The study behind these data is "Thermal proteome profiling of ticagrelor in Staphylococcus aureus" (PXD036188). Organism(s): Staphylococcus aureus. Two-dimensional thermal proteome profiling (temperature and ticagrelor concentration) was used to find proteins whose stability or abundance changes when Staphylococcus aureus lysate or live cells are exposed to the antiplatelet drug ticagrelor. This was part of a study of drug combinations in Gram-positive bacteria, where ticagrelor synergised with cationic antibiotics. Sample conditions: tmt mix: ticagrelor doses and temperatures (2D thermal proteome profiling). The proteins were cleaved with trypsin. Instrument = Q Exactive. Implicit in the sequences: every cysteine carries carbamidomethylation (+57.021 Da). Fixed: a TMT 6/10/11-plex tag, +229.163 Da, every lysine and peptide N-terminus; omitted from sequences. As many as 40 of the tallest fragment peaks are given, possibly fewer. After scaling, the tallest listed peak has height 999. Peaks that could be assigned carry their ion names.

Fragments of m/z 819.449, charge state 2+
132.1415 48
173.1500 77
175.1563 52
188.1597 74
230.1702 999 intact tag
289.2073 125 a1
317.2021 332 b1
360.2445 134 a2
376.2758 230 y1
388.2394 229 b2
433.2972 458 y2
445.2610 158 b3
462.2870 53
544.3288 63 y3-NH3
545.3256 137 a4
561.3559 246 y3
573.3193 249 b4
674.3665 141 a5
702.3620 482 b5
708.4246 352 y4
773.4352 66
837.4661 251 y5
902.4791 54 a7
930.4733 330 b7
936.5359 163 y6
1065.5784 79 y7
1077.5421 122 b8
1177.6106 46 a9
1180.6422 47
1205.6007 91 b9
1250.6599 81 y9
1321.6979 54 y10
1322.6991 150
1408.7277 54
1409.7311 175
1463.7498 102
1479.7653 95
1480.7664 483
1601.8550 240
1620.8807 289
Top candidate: SAGQEVEFQGK
Certainty: high
Elemental formula: C66[13C]8H118N16[15N]2O23
Backbone bonds with an ion: 10 of 10
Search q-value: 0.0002
Protein match: Aspartate-semialdehyde dehydrogenase (asd, A0A5S9I481)
Protein's organism: Staphylococcus aureus
Neutral mass: 1636.883 Da